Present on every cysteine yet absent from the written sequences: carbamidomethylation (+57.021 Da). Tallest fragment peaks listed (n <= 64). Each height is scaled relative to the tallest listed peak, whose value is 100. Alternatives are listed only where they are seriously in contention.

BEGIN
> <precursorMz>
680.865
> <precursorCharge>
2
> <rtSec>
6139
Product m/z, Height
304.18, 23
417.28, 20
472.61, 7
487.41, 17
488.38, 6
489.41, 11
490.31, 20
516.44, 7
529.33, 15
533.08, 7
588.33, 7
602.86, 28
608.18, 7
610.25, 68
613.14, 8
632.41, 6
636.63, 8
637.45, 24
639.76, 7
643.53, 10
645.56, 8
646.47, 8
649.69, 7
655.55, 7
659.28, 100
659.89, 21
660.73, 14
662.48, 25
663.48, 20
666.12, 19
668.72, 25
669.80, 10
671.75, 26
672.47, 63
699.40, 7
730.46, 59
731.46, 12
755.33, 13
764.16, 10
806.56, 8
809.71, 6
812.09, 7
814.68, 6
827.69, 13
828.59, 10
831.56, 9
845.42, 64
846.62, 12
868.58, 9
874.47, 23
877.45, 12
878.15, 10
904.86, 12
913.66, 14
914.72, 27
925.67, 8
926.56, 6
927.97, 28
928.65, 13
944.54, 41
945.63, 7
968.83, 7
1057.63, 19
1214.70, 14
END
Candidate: (+43.01)-LFLVDSRPQDK [80%]
Precursor neutral mass: 1359.715 Da
Annotated peaks: {"b2": 304.18, "b3": 417.28, "y4": 487.41, "b4": 516.44, "y9 2+": 529.33, "y10 2+": 602.86, "y5": 643.53, "precursor-H2O 2+": 671.75, "y6": 730.46, "y6 13C": 731.46, "y7": 845.42, "b7": 874.47, "y8": 944.54, "y8 13C": 945.63, "y9": 1057.63, "b10": 1214.70}

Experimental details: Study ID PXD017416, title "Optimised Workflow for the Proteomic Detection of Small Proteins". The analysed material came from Bacillus subtilis subsp. subtilis str. 168. Sample conditions: strain: 168 trp+; material: cells; extract: Lys-C digest; method: LTQ Orbitrap Elite, CID. Fragmentation = CID. Expect fragment mass errors of up to 0.5 m/z.